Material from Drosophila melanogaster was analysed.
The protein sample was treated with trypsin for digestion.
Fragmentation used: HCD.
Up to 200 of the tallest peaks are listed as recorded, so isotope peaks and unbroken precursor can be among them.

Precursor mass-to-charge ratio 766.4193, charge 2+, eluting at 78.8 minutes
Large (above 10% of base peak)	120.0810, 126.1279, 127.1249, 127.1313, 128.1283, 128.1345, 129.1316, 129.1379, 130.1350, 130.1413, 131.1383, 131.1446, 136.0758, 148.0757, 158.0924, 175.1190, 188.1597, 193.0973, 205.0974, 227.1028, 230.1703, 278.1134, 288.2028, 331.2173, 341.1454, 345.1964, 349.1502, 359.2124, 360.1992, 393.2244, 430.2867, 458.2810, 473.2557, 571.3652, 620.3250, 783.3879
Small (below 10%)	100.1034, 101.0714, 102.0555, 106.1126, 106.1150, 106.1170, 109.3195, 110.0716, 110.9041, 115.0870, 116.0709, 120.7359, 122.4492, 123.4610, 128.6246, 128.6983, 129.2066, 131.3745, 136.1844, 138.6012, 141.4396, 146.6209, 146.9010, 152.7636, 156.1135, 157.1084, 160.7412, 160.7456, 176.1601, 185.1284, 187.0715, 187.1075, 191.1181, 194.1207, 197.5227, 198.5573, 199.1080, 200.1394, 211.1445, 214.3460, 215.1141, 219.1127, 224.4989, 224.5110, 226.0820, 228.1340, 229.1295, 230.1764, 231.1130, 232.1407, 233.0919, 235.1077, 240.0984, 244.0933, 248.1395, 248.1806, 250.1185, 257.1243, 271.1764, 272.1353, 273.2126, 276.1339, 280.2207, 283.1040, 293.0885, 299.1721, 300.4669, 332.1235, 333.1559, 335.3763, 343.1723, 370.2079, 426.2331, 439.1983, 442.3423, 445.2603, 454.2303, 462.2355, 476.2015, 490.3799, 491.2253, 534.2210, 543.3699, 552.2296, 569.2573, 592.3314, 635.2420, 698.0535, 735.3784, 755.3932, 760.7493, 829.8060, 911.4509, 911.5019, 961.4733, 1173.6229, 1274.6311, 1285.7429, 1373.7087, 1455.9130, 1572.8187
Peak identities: 130.14 reporter ion, 175.12 y1, 230.17 whole tag, 359.21 b1, 131.14 reporter ion, 130.14 reporter ion, 129.13 reporter ion, 129.14 reporter ion, 458.28 b2, 120.08 immonium F, 393.22 y3, 131.14 reporter ion, 128.13 reporter ion, 127.12 reporter ion, 128.13 reporter ion, 571.37 b3, 158.09 y1-NH3, 126.13 reporter ion, 341.15 internal PEN, 127.13 reporter ion, 331.22 a1, 430.29 a2, 569.26 internal PENLD, 735.38 y6, 229.13 y2-NH3, 454.23 internal LPEN, 961.47 y8, 543.37 a3, 911.50 b6, 102.06 immonium E, 1173.62 y10, 157.11 y1-H2O, 491.23 y4-NH3
Peptide call: (tmt)-EVLPENLDFAR (confident, 99%)
PTMs: a TMT 6/10/11-plex tag on the N-terminus | Calculated mass: 1530.8245 Da | Precursor mass error: -0.3 ppm | Bonds covered: 7 of 10 | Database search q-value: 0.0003 | Measured neutral mass: 1530.824 Da